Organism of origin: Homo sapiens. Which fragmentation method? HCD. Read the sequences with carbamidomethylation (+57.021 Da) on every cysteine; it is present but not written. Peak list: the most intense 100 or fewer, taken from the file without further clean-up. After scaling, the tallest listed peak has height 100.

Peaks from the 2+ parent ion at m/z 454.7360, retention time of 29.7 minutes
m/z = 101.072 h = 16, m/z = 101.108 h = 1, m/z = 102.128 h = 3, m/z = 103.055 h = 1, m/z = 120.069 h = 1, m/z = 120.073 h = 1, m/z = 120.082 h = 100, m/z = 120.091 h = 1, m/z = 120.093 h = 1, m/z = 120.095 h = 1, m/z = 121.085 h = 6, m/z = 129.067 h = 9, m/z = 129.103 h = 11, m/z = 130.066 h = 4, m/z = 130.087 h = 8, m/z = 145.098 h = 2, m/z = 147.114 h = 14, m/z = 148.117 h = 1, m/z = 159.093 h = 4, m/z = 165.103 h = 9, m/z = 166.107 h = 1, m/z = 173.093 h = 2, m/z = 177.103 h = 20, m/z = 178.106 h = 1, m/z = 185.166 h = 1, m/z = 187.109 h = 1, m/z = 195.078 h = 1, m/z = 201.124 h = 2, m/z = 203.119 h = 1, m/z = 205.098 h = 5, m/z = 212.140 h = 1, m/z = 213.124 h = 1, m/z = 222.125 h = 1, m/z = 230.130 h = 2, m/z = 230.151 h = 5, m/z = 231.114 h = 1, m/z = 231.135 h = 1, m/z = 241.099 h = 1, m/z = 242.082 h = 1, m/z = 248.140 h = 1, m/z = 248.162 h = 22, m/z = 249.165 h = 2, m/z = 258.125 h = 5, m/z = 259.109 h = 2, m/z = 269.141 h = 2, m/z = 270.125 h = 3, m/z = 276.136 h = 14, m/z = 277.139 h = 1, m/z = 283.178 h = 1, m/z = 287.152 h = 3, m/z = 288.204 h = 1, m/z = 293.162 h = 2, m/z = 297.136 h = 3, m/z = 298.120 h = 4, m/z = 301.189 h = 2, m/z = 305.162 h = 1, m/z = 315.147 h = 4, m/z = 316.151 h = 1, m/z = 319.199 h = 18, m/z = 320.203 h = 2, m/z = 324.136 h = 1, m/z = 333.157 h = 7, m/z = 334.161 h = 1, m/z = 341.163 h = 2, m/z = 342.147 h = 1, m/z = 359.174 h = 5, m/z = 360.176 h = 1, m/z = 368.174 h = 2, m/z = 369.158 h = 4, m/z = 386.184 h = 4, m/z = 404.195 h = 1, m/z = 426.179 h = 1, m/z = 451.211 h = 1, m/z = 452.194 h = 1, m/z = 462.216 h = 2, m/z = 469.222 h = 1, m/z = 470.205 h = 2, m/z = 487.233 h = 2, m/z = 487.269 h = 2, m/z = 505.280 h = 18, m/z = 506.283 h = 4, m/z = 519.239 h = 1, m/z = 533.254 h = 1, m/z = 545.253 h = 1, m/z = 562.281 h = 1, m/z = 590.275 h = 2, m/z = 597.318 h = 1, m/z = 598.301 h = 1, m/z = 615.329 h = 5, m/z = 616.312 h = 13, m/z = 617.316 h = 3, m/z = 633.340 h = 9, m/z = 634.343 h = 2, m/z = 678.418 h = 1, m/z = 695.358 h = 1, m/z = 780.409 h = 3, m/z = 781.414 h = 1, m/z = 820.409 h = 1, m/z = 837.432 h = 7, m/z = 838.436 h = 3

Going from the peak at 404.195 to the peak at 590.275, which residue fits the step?
The step is 186.080; tryptophan (W) has residue mass 186.079 and matches it.

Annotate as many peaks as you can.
{"147.114": "y1+", "248.162": "y2+", "319.199": "y3+", "505.280": "y4+", "633.340": "y5+", "780.409": "y6+", "837.432": "y7+", "129.067": "b2+", "276.136": "b3+", "404.195": "b4+", "590.275": "b5+", "129.103": "y1-H2O+", "130.087": "y1-NH3+", "230.151": "y2-H2O+", "301.189": "y3-H2O+", "487.269": "y4-H2O+", "615.329": "y5-H2O+", "616.312": "y5-NH3+", "820.409": "y7-NH3+", "258.125": "b3-H2O+", "386.184": "b4-H2O+", "101.072": "a2+", "248.140": "a3+", "562.281": "a5+", "145.098": "int AT-CO", "173.093": "int AT", "177.103": "int GF-CO", "205.098": "int GF", "287.152": "int QW-CO", "315.147": "int QW", "333.157": "int GFQ", "341.163": "int WAT-H2O", "359.174": "int WAT", "462.216": "int FQW", "487.233": "int QWAT", "519.239": "int GFQW", "533.254": "int FQWA", "101.108": "imm(K)", "120.082": "imm(F)", "159.093": "imm(W)", "148.117": "y1+ M+1", "178.106": "int GF-CO M+1", "249.165": "y2+ M+1", "277.139": "b3+ M+1", "316.151": "int QW M+1", "320.203": "y3+ M+1", "334.161": "int GFQ M+1", "360.176": "int WAT M+1", "506.283": "y4+ M+1", "617.316": "y5-NH3+ M+1", "634.343": "y5+ M+1", "781.414": "y6+ M+1", "838.436": "y7+ M+1"}

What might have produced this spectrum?
* AGFQWATK | high

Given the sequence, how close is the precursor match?
The calculated m/z is 454.7349, so the error is +2.5 ppm.

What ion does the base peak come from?
At m/z 120.082: imm(F), corresponding to the immonium ion of phenylalanine.

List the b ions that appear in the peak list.
b2, b3, b4 and b5.

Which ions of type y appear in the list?
y1, y2, y3, y4, y5, y6 and y7.